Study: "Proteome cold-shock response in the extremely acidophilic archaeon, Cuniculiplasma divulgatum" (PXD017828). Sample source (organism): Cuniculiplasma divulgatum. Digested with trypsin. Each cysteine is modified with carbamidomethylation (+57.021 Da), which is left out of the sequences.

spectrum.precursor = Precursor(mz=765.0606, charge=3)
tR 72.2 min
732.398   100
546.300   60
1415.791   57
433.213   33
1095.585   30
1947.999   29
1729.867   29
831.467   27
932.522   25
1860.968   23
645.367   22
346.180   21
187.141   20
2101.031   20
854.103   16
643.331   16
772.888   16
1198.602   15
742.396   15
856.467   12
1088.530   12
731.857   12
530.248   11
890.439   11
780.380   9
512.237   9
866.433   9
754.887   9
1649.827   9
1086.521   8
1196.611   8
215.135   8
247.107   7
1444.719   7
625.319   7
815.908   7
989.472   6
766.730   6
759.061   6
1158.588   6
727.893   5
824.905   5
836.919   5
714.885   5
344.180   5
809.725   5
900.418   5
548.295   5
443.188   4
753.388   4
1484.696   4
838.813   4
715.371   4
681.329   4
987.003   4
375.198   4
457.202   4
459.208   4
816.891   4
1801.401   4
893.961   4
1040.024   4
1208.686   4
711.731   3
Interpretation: TIEDAIVNNDLYTVSVLSGNR
Conf.: 0.99
Not ruled out: none found
Chemical formula: C98H161N27O36; Mass error: +0.1 ppm; Matched intensity: 66%
Fragment matches: 732.398: y7, 546.300: y5, 433.213: y4, 1095.585: y10, 1947.999: b18, 1729.867: b16-H2O, 831.467: y8, 932.522: y9, 1860.968: b17, 645.367: y6, 346.180: y3, 187.141: a2, 2101.031: b20-H2O, 643.331: b6, 1198.602: b11, 742.396: b7, 530.248: b5, 512.237: b5-H2O, 215.135: b2, 1444.719: b13-H2O, 625.319: b6-H2O, 759.061: precursor-H2O+++, 344.180: b3, 548.295: y10++, 443.188: internal VNND, 715.371: y7-NH3, 457.202: internal NNDL, 459.208: b4, 1040.024: y19++, 1208.686: y11